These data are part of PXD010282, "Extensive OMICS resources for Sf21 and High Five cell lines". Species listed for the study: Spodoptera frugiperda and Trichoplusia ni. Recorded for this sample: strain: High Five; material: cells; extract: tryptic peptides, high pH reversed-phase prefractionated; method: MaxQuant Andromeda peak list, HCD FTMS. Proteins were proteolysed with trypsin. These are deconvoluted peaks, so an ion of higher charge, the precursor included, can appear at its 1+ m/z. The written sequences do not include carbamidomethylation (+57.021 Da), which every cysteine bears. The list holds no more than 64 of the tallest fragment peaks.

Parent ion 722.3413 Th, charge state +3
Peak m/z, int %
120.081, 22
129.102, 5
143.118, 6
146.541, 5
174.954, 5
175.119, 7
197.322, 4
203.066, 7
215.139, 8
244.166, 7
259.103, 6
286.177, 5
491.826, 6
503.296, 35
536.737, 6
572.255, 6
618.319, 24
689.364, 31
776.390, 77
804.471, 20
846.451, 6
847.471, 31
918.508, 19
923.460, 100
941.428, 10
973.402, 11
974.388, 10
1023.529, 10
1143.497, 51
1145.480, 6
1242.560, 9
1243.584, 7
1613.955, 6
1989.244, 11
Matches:
1. SDPDDRSEAVAVFSADTLNR: almost certain, 99%
Modified residues: none
Elemental formula: C89H141N27O36
Theoretical neutral mass: 2164.0033 Da
Precursor error: -0.5 ppm
Intensity explained: 68%
Termini: one end was not made by the enzyme
Residues the ladder does not order: S1-D2, P3-A9, T17-N19
Fragment matches: y1 at 175.12, y4 at 503.30, y5 at 618.32, y6 at 689.36, y7 at 776.39, y8 at 923.46, b2 at 203.07, b9 at 973.40, b10++ at 536.74, b11 at 1143.50, b11++ at 572.26, b12 at 1242.56, TL internal at 215.14, imm(F) at 120.08